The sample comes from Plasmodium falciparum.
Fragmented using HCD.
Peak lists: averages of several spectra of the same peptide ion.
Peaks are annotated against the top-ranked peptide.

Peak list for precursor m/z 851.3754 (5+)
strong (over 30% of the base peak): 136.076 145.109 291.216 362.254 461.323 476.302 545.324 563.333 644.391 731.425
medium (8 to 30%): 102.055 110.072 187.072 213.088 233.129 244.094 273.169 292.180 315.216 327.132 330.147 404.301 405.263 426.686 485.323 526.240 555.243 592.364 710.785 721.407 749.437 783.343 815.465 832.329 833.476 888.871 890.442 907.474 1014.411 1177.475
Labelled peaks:
362.25 → y2+
291.22 → y1+
136.08 → Y immonium
461.32 → y3+
145.11 → tag ion
592.36 → y4+
832.33 → b12++
327.13 → int(NPD)
1014.41 → b7+
110.07 → H immonium
102.06 → E immonium
783.34 → b5+
244.09 → int(NE)
907.47 → y7+
888.87 → b13++
526.24 → b3+
1177.48 → b8+
710.79 → b10++
555.24 → int(PDNVE)
187.07 → int(GE)
213.09 → int(PD)
721.41 → y5+
890.44 → y7-NH3+
Possible peptides:
1. (itraq4)-HEDEQC(cam)AYNEENIYEPYSVNPDNVEYGEEMVAK(itraq4) (fairly high)
Chemical formula: C177[13C]6H266N44[15N]2O67S2
Calculated monoisotopic mass: 4251.8405 Da
Matched intensity: 62%
Bond coverage: 13 of 32
Order not shown by the fragments: H1-D3, E4-Q5, C6-A7, N9-E10, E11-N12, Y14-Y26, G27-E28